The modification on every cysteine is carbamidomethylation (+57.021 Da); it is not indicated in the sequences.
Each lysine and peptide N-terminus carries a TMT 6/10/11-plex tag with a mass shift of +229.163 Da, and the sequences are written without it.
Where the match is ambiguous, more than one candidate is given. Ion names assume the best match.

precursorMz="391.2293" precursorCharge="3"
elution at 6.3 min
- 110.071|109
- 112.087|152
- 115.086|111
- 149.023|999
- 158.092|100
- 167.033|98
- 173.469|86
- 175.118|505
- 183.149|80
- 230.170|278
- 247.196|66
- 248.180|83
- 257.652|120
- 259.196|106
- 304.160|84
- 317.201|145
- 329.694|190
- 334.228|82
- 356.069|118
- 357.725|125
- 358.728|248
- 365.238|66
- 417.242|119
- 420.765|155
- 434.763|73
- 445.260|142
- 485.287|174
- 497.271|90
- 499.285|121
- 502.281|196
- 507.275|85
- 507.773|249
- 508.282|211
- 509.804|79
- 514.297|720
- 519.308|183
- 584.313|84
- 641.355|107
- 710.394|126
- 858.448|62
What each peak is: 175.12: y1 +R, 304.16: y2 +E, 417.24: y3 +L, 514.30: y4 +P, 257.65: y4²⁺, 317.20: b1 +S, 445.26: b2 +Q, 502.28: b3 +G, 329.69: b4²⁺ +R, 434.76: b6²⁺ +PL, 499.29: b7²⁺ +E, 158.09: y1-NH3, 497.27: y4-NH3, 710.39: y6-NH3, 641.36: b4-NH3, 112.09: imm. R-NH3, 230.17: intact tag
Putative IDs:
  SQGRPLER 99%
Modified residues: only the fixed ones
Error: -1.0 ppm
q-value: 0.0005
Protein match: Zn(2)-C6 fungal-type domain-containing protein (CTHT_0022700, G0S4G2)
Protein's organism: Chaetomium thermophilum
Measured neutral mass: 1170.666 Da
Stretches of unproven order: none

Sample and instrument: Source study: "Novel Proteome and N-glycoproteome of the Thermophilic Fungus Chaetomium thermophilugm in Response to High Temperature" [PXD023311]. Taxonomy: Thermochaetoides thermophila. Recorded for this sample: strain: CGMCC 3.17990; material: mycelium; medium: CCM medium; time: 3 days growth; temperature: 30, 50 and 55 °C mixed in one TMT set; fraction: 5. Peptides were produced with trypsin as the protease. Peptides were fragmented with HCD and the spectra were recorded on Q Exactive Plus.